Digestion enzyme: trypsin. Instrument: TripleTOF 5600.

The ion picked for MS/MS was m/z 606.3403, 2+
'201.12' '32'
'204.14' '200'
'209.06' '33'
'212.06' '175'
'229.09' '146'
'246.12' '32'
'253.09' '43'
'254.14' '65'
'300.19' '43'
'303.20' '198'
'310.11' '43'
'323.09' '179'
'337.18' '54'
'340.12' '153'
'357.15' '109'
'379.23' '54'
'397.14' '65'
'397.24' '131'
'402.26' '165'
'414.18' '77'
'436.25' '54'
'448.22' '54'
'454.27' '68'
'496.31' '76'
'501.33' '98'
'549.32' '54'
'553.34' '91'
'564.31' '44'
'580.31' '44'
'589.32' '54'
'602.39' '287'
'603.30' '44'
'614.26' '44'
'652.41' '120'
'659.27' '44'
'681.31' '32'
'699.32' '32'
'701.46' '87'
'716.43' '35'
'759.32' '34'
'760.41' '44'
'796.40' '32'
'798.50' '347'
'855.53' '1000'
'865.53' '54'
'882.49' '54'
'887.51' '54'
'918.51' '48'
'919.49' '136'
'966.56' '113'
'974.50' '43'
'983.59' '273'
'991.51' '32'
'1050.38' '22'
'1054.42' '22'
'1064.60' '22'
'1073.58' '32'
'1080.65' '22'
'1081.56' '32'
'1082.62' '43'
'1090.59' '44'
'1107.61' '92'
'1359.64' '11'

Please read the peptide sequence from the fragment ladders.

Converting the precursor at m/z 606.3403 (2+) to neutral mass gives 1210.666 Da.

With water plus a proton (19.018) as the starting point, the y ladder from the C-terminus reads:
y2 204.14: +185.12 = a gap (could be G + K, in either order)
y3 303.20: +99.06 = V
y5 501.33: +198.13 = perhaps V + V
y6 602.39: +101.06 = T
y7 701.46: +99.07 = V
y8 798.50: +97.04 = P
y9 855.53: +57.03 = G
y10 983.59: +128.06 = Q
Last y -> MH+ (whole peptide): 228.08 = a gap (could be M + P, or N + N, in either order)

In the b series, reading runs from the N-terminus and begins at a proton (1.007):
b2 229.09: +228.08 = a gap (could be M + P, or N + N, in either order)
b3 357.15: +128.06 = Q
b4 414.18: +57.03 = G

What the steps support is [228.08]QGPVT[198.13]V[185.12]; they leave the rest open.

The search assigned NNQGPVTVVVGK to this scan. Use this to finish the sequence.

228.08: NN, 228.086 by calculation
198.13: VV, 198.137 by calculation
185.12: GK, 185.116 by calculation
Whole peptide: calculated 1210.667 Da, measured 1210.666.

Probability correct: 0.99
Identified fragments:
y9 855.53
y8 798.50
y6 602.39
y10 983.59
y2 204.14
y3 303.20
b2-NH3 212.06
b3-NH3 340.12
b2 229.09
int(PVTV) 397.24
y10-NH3 966.56
b3 357.15
y5 501.33
y7 701.46
b4 414.18
int(PVTVV) 496.31
b4-NH3 397.14
y11(2+) 549.32
b10-NH3 991.51